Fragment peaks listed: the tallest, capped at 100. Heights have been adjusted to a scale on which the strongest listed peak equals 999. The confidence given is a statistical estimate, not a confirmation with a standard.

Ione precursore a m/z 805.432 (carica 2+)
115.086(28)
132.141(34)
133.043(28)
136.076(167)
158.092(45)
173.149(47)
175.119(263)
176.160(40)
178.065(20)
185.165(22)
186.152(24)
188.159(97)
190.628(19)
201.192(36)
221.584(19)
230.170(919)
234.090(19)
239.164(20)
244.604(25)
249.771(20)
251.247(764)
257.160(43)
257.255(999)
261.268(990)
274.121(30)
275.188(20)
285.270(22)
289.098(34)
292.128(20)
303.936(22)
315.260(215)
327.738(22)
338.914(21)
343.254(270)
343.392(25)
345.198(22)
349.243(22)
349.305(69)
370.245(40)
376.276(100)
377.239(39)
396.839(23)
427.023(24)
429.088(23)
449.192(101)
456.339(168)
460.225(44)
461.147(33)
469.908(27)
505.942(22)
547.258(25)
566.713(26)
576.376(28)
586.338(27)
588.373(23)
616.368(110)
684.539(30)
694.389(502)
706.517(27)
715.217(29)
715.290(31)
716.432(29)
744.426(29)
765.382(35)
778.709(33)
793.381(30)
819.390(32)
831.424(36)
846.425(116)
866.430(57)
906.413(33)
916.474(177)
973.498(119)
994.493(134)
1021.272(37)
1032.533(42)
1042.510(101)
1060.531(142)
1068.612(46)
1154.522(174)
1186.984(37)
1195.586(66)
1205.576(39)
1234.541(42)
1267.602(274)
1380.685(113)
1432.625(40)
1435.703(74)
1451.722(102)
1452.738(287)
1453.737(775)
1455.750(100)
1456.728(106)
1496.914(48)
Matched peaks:
133.043 → imm(C(cam))
136.076 → imm(Y)
158.092 → y1-NH3
175.119 → y1
230.170 → cleaved tag
257.160 → y2-NH3
315.260 → a1
343.254 → b1
370.245 → y3-NH3
456.339 → b2
461.147 → internal-C(+57.02)QGD
588.373 → a3
616.368 → b3
694.389 → y6
716.432 → a4
744.426 → b4
866.430 → y8
916.474 → b6
973.498 → b7
994.493 → y9
1032.533 → a8
1042.510 → b8-H2O
1060.531 → b8
1154.522 → y10
1205.576 → b9-H2O
1267.602 → y11
Peptide call: (+229.16)-LLC(+57.02)QGDGSYLVR
Confidence: confident, 99%
Mods: a TMT 6/10/11-plex tag on the N-terminus and carbamidomethylation on C3 | Bond coverage: 8 of 11 | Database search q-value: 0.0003 | Observed mass: 1608.849 Da

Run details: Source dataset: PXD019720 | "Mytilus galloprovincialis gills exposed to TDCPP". The sample was obtained from Mytilus galloprovincialis. Conditions of this sample: run type: fraction series; material: gills; mixed conditions: control, solvent control (acetone) and TDCPP 10 µg/L at 7 and 28 days; extract: high pH reversed-phase peptide fraction; fraction: fraction 5. The peptides result from digestion with trypsin. Recorded on LTQ Orbitrap Elite.